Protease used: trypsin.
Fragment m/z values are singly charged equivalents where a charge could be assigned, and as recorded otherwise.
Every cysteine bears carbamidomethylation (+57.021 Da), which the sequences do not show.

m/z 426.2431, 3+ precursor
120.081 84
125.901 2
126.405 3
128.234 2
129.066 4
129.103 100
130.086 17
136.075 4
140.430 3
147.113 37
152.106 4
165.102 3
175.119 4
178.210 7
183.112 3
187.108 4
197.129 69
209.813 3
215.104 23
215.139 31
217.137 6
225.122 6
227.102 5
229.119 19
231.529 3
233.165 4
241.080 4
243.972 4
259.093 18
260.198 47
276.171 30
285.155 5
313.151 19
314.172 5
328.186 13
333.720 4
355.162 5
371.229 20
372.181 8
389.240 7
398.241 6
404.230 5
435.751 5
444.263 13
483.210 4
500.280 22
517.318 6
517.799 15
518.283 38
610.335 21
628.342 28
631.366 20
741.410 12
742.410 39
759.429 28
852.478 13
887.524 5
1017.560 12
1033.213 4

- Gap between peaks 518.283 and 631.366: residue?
  The residue matching the gap of 113.083 is leucine or isoleucine (L/I), residue mass 113.084.

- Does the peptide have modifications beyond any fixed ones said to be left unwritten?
  None to report.

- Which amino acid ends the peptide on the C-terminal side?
  K = lysine.

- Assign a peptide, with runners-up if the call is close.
  ELFKQLEELK (99%)

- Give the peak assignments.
  129.103 [y1-H2O], 120.081 [imm(F)], 260.198 [y2], 742.410 [b6-NH3], 518.283 [y4], 147.113 [y1], 215.139 [a2], 276.171 [internal FK], 628.342 [b5-H2O], 371.229 [y3-H2O], 631.366 [y5], 259.093 [internal EE], 130.086 [y1-NH3], 517.799 [y8^2], 444.263 [y7^2], 741.410 [y6-H2O], 1017.560 [y8-NH3], 389.240 [y3], 517.318 [internal LFKQ], 225.122 [b2-H2O], 404.230 [internal FKQ], 887.524 [y7], 435.751 [y7-NH3^2], 241.080 [internal EE-H2O]

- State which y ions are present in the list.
  y1, y2, y3, y4, y5, y7 and y8.

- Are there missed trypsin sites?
  1 (after K4).

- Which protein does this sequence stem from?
  Large ribosomal subunit protein uL29 (Q962T0, Spodoptera frugiperda), residues 16 to 25 (shared; other genes: 2).

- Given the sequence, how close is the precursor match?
  We calculate m/z 426.2431, so the error is 0.0 ppm.